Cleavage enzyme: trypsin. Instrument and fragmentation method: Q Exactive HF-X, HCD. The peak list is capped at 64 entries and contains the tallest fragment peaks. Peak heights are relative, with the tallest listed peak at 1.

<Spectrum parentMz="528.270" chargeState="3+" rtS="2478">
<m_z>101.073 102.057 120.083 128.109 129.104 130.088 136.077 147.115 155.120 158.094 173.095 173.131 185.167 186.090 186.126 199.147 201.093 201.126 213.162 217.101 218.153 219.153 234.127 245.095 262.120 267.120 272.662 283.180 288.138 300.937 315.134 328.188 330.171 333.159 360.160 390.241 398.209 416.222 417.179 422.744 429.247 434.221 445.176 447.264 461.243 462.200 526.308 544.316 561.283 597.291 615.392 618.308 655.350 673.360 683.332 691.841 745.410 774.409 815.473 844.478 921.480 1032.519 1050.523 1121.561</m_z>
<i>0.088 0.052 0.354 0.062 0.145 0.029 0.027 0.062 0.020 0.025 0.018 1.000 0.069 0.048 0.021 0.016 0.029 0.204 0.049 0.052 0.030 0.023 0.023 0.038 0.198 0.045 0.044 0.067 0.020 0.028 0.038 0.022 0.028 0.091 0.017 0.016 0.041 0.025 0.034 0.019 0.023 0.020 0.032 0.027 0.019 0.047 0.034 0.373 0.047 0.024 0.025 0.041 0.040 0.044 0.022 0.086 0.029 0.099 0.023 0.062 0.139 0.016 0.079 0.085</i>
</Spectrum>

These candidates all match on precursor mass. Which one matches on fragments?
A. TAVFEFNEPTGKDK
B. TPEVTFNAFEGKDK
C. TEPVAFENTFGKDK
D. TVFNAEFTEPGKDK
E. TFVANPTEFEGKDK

D fits best. Series b and y, matched ions: 5 for A, 3 for B, 3 for C, 15 for D and 5 for E.

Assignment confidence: very strong
Fragment annotation: immonium E 102.06, immonium F 120.08, y_1-H2O 129.10, y_1-NH3 130.09, y_1 147.12, int(NA-CO) 158.09, a_2 173.13, int(NA) 186.09, int(GK) 186.13, b_2 201.13, int(FN-CO) 234.13, int(FN) 262.12, y_5²⁺ 272.66, int(PGK) 283.18, int(NAE) 315.13, int(FNA) 333.16, y_3 390.24, int(PGKD) 398.21, y_4-H2O 429.25, y_4 447.26, y_8²⁺ 461.24, y_5-H2O 526.31, y_5 544.32, y_10²⁺ 561.28, y_11²⁺ 618.31, y_6-H2O 655.35, y_6 673.36, y_12-NH3²⁺ 683.33, y_12²⁺ 691.84, y_7 774.41, y_8 921.48, y_9-H2O 1032.52, y_9 1050.52, y_10 1121.56